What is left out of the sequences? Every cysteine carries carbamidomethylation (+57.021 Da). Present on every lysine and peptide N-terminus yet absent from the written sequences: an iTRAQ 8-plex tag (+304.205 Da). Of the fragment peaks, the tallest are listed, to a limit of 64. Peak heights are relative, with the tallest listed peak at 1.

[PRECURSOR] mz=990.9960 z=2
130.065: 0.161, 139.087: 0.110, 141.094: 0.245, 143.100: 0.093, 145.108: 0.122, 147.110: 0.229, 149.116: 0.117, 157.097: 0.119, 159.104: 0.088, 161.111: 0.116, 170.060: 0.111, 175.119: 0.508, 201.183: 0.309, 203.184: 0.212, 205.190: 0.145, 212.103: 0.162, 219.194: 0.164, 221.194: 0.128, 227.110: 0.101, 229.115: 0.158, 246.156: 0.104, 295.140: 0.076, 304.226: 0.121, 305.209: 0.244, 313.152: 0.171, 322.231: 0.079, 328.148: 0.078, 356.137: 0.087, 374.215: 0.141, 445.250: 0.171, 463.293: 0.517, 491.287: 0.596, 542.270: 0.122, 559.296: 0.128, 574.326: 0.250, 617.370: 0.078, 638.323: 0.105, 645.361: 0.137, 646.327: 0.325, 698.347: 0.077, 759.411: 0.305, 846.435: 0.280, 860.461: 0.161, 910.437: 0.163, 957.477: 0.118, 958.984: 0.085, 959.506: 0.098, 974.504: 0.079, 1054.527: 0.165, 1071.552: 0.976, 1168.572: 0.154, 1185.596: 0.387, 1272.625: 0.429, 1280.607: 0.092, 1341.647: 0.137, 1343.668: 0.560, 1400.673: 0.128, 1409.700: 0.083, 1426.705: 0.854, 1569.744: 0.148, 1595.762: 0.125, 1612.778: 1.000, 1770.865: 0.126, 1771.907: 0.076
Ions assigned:
1071.552	y10
1426.705	y14-64
491.287	b1
1343.668	y13
463.293	a1
175.119	y1
1272.625	y12
1185.596	y11
646.327	y6
759.411	y7
574.326	b2-64
445.250	y4
313.152	PNT internal
1054.527	y10-17
910.437	b5
212.103	NP internal
860.461	y8
1168.572	y11-17
374.215	y3
559.296	y5
542.270	y5-17
957.477	y9-17
638.323	b2
246.156	y2
974.504	y9
295.140	PNT-18 internal
Match: WM[Oxidation]ASNPNTLSNAQAR (confidence 99%)
Monoisotopic mass: 1979.9790 Da
Precursor mass error: -0.8 ppm
Protein match: Isocitrate lyase (PHATRDRAFT_51088, B7G518)
Protein's organism: Phaeodactylum tricornutum
Measured neutral mass: 1979.977 Da
Stretches of unproven order: none

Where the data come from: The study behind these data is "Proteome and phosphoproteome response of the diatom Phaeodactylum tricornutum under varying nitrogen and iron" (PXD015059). Sample origin: Phaeodactylum tricornutum. Recorded for this sample: material: cells. enzyme=trypsin. Source instrument: LTQ Orbitrap Velos.